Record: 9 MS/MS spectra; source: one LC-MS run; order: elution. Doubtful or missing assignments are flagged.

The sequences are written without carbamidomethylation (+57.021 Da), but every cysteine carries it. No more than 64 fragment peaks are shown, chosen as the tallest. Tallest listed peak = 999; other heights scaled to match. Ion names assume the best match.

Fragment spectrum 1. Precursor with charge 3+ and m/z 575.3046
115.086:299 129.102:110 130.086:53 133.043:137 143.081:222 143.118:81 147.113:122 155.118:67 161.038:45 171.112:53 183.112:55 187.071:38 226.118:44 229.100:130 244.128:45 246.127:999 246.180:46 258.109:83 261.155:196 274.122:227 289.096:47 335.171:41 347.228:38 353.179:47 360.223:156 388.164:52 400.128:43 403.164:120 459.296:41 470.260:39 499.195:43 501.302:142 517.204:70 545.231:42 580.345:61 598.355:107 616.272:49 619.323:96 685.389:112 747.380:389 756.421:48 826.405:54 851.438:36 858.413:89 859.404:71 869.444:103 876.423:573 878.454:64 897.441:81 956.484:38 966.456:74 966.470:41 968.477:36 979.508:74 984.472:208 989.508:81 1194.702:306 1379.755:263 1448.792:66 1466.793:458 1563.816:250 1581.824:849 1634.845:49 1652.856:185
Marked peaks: 147.113 [y1 +K] | 246.180 [y2 +V] | 347.228 [y3 +T] | 501.302 [y5 +PG] | 598.355 [y6 +P] | 685.389 [y7 +S] | 756.421 [y8 +A] | 1379.755 [y14] | 1466.793 [y15 +S] | 1581.824 [y16 +D] | 1652.856 [y17 +A] | 143.081 [b2 +AA] | 258.109 [b3 +D] | 897.441 [b9] | 968.477 [b10 +A] | 129.102 [y1-H2O] | 130.086 [y1-NH3] | 580.345 [y6-H2O] | 1448.792 [y15-H2O] | 1563.816 [y16-H2O] | 1634.845 [y17-H2O] | 115.086 [a2] | 869.444 [a9] | 187.071 [internal AD] | 353.179 [internal ASPP]
Candidates:
* AADSGERPLAASPPGTVK (confidence 0.99)
Molecular formula: C73H122N22O26

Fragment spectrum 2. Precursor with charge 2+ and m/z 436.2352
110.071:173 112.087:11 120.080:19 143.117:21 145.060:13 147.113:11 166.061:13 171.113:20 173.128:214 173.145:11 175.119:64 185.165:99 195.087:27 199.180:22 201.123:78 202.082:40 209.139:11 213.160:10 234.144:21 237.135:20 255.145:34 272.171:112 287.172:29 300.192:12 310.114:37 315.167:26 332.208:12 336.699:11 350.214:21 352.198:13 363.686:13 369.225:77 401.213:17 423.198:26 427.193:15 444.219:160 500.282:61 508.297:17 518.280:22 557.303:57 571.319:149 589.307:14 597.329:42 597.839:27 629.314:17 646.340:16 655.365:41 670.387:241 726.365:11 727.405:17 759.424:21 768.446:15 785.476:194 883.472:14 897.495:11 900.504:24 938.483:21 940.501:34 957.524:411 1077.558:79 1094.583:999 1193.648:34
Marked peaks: 175.119 [y1 +R] | 444.219 [y4 +PGD] | 557.303 [y5 +L] | 670.387 [y6 +L] | 727.405 [y7 +G] | 145.060 [b2 +SG] | 202.082 [b3 +G] | 315.167 [b4 +L] | 427.193 [y4-NH3] | 287.172 [a4] | 112.087 [Imm-R-NH3]
Candidates:
* SGGLLPGDR (confidence 0.99)
Molecular formula: C36H62N12O13

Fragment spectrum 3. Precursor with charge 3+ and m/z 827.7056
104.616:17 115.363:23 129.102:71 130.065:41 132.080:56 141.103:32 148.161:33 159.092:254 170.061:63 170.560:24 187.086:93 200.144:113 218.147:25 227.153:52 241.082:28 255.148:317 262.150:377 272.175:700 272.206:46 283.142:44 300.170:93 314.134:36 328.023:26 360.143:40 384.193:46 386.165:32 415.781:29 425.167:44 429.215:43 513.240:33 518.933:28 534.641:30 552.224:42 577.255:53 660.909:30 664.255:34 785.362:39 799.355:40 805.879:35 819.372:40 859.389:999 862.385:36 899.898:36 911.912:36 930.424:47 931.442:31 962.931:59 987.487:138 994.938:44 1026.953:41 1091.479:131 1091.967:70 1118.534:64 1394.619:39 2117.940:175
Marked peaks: 262.150 [y2 +SR] | 577.255 [y5 +AED] | 859.389 [y8 +PGQ] | 987.487 [y9 +K] | 1118.534 [y10 +M] | 1394.619 [y12 +EM(ox)] | 911.912 [y16(2+)] | 1026.953 [y18(2+) +ET] | 1091.479 [y19(2+) +E] | 300.170 [b2 +WI] | 429.215 [b3 +E] | 2117.940 [y19-CH4SO] | 272.175 [a2] | 283.142 [internal PGQ] | 360.143 [internal EET] | 386.165 [internal QQE] | 159.092 [Imm-W]
Candidates:
* WIEETTAQQEM(ox)MKPGQAEDSR (confidence 0.80)
* WIEETTAQQEMM(ox)KPGQAEDSR (confidence 0.10)
The site of the modification is ambiguous.

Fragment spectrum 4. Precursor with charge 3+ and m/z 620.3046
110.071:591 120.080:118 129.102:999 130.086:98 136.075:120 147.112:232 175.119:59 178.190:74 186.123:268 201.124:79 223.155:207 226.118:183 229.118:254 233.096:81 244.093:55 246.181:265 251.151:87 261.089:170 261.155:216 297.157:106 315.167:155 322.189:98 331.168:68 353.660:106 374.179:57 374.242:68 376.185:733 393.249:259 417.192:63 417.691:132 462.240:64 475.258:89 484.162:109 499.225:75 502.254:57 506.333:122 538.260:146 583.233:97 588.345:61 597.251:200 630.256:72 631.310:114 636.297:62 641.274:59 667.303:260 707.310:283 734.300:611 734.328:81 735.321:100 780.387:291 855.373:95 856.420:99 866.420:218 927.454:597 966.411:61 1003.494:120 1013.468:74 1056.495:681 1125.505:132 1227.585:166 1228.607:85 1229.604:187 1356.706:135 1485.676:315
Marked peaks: 147.112 [y1 +K] | 261.155 [y2 +N] | 374.242 [y3 +I] | 588.345 [y5 +VD] | 866.420 [y7 +YD] | 1003.494 [y8 +H] | 502.254 [y8(2+)] | 1228.607 [y10 +PQ] | 631.310 [b5] | 856.420 [b7 +PQ] | 636.297 [b10(2+) +HYD] | 1485.676 [b12 +VD] | 129.102 [y1-H2O] | 130.086 [y1-NH3] | 734.328 [b12-H2O(2+)] | 374.179 [internal MEL] | 641.274 [internal PQHYD] | 110.071 [Imm-H] | 136.075 [Imm-Y]
Candidates:
* KMELEPQHYDVDINK (confidence 0.99)
Molecular formula: C81H127N21O27S

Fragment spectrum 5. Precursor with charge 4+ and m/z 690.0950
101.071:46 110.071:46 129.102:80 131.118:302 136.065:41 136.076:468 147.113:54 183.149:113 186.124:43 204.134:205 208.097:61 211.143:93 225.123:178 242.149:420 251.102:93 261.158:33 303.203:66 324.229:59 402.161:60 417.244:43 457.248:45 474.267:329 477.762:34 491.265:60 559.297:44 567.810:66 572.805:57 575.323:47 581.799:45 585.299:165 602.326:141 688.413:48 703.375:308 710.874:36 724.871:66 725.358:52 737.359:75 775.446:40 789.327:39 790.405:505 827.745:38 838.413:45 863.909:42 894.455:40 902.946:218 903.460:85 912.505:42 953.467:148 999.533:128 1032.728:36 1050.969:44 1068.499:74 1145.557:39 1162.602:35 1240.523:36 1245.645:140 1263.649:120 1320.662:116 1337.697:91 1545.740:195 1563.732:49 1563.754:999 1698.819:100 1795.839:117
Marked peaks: 147.113 [y1 +K] | 204.134 [y2 +G] | 303.203 [y3 +V] | 417.244 [y4 +N] | 474.267 [y5 +G] | 602.326 [y6 +Q] | 703.375 [y7 +T] | 790.405 [y8 +S] | 953.467 [y9 +Y] | 1068.499 [y10 +D] | 242.149 [b2 +LQ] | 902.946 [b16(2+)] | 129.102 [y1-H2O] | 186.124 [y2-H2O] | 585.299 [y6-NH3] | 225.123 [b2-NH3] | 183.149 [internal PL-CO] | 211.143 [internal PL] | 251.102 [internal SY] | 324.229 [internal PLL] | 402.161 [internal TGQD] | 688.413 [internal PLLNHL] | 101.071 [Imm-Q] | 110.071 [Imm-H] | 136.076 [Imm-Y]
Candidates:
* LQPLLNHLSHSYTGQDYSTQGNVGK (confidence 0.90)
Molecular formula: C120H185N35O40

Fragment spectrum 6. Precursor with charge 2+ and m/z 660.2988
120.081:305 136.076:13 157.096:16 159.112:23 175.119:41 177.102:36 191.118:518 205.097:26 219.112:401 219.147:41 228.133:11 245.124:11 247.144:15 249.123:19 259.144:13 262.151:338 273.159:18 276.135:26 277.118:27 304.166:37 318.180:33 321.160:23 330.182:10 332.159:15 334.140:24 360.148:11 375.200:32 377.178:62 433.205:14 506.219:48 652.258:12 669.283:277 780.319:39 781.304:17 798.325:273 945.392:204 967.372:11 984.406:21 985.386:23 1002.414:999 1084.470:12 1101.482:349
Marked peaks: 175.119 [y1 +R] | 262.151 [y2 +S] | 377.178 [y3 +D] | 506.219 [y4 +E] | 669.283 [y5 +Y] | 798.325 [y6 +E] | 945.392 [y7 +F] | 1002.414 [y8 +G] | 1101.482 [y9 +V] | 219.112 [b2 +AF] | 318.180 [b3 +V] | 375.200 [b4 +G] | 245.124 [y2-NH3] | 360.148 [y3-NH3] | 652.258 [y5-NH3] | 780.319 [y6-H2O] | 781.304 [y6-NH3] | 984.406 [y8-H2O] | 985.386 [y8-NH3] | 191.118 [a2] | 157.096 [internal VG] | 177.102 [internal GF-CO] | 205.097 [internal GF] | 219.147 [internal FV-CO] | 247.144 [internal FV] | 249.123 [internal FE-CO] | 277.118 [internal FE] | 304.166 [internal FVG] | 334.140 [internal GFE] | 433.205 [internal VGFE] | 120.081 [Imm-F] | 136.076 [Imm-Y]
Candidates:
* AFVGFEYEDSR (confidence 0.99)
Molecular formula: C60H82N14O20

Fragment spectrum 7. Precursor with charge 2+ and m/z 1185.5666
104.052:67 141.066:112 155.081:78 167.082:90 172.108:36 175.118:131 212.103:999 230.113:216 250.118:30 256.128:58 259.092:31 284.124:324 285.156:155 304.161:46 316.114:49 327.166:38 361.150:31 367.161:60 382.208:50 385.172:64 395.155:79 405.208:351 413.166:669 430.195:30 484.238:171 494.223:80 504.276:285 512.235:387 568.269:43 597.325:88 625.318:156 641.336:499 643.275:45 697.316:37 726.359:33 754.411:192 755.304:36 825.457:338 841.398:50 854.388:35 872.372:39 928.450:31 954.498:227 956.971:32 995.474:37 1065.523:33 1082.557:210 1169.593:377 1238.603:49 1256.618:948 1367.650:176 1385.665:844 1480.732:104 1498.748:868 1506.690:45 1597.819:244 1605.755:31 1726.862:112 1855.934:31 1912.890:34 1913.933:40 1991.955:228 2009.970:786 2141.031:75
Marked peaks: 175.118 [y1 +R] | 304.161 [y2 +E] | 405.208 [y3 +T] | 504.276 [y4 +V] | 641.336 [y5 +H] | 754.411 [y6 +L] | 825.457 [y7 +A] | 954.498 [y8 +E] | 1082.557 [y9 +Q] | 1169.593 [y10 +S] | 1256.618 [y11 +S] | 1385.665 [y12 +E] | 1498.748 [y13 +L] | 1597.819 [y14 +V] | 1726.862 [y15 +E] | 928.450 [y16(2+) +E] | 956.971 [y17(2+) +G] | 2009.970 [y18 +P] | 2141.031 [y19 +M] | 230.113 [b3 +GTA] | 361.150 [b4 +M] | 872.372 [b9] | 1065.523 [y9-NH3] | 1238.603 [y11-H2O] | 1367.650 [y12-H2O] | 1480.732 [y13-H2O] | 1991.955 [y18-H2O] | 141.066 [b2-H2O] | 212.103 [b3-H2O] | 755.304 [b8-H2O] | 155.081 [internal PG] | 259.092 [internal EE] | 284.124 [internal PGE] | 316.114 [internal GEE] | 413.166 [internal PGEE] | 512.235 [internal PGEEV] | 625.318 [internal PGEEVL] | 104.052 [Imm-M]
Candidates:
* GTAMPGEEVLESSQEALHVTER (confidence 0.99)
Molecular formula: C98H160N28O38S

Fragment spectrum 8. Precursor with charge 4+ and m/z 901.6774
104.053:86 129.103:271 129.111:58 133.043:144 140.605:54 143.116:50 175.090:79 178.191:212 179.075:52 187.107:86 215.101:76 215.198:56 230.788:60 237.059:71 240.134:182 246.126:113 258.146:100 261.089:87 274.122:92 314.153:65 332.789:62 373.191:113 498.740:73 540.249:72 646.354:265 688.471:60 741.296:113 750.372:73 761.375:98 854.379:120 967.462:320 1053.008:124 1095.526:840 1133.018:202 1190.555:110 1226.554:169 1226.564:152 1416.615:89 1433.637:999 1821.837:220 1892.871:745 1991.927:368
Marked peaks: 646.354 [y5] | 761.375 [y6 +D] | 1433.637 [y13] | 1821.837 [y16 +MEK] | 1892.871 [y17 +A] | 1991.927 [y18 +V] | 1053.008 [y19(2+) +L] | 1133.018 [y20(2+) +C] | 215.101 [b2 +DV] | 741.296 [b6] | 854.379 [b7 +L] | 967.462 [b8 +L] | 1095.526 [b9 +Q] | 1226.564 [b10 +M] | 129.103 [y1-H2O] | 258.146 [y2-H2O] | 1416.615 [y13-NH3] | 187.107 [a2] | 246.126 [internal LC-CO] | 261.089 [internal ME] | 274.122 [internal LC] | 373.191 [internal LQM] | 104.053 [Imm-M] | 129.111 [Imm-R] | 133.043 [Imm-C(cam)]
Candidates:
* DVM(ox)QNHLLQMLCLVAMEKPASTNSDDVRDEK (confidence 0.90)
Molecular formula: C148H247N43O53S4

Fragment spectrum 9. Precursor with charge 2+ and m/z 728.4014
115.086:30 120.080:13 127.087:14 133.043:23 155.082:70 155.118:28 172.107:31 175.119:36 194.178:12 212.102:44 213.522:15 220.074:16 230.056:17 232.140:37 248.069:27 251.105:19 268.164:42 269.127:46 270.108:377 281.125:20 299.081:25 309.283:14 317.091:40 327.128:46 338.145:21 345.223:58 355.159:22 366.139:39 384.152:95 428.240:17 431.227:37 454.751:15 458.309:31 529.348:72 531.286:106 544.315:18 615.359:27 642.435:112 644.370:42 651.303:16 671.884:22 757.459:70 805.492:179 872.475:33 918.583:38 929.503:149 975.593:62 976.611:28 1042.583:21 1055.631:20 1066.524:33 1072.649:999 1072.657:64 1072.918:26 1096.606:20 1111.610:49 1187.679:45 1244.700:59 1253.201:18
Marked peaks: 175.119 [y1 +R] | 232.140 [y2 +G] | 345.223 [y3 +L] | 458.309 [y4 +L] | 529.348 [y5 +A] | 642.435 [y6 +L] | 805.492 [y7 +Y] | 918.583 [y8 +L] | 975.593 [y9 +G] | 1072.649 [y10 +P] | 1187.679 [y11 +D] | 1244.700 [y12 +G] | 212.102 [b3 +GGP] | 269.127 [b4 +G] | 384.152 [b5 +D] | 651.303 [b8 +PGL] | 1055.631 [y10-NH3] | 366.139 [b5-H2O] | 127.087 [internal GP-CO] | 155.082 [internal GP] | 268.164 [internal PGL] | 270.108 [internal PGD] | 327.128 [internal GPGD] | 431.227 [internal PGLY] | 544.315 [internal PGLYL]
Candidates:
* GGPGDPGLYLALLGR (confidence 0.99)
Molecular formula: C66H106N18O19

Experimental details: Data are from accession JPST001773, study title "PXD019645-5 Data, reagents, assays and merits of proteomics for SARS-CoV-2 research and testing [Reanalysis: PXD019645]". Proteins were proteolysed with trypsin. Which instrument? Orbitrap Fusion Lumos.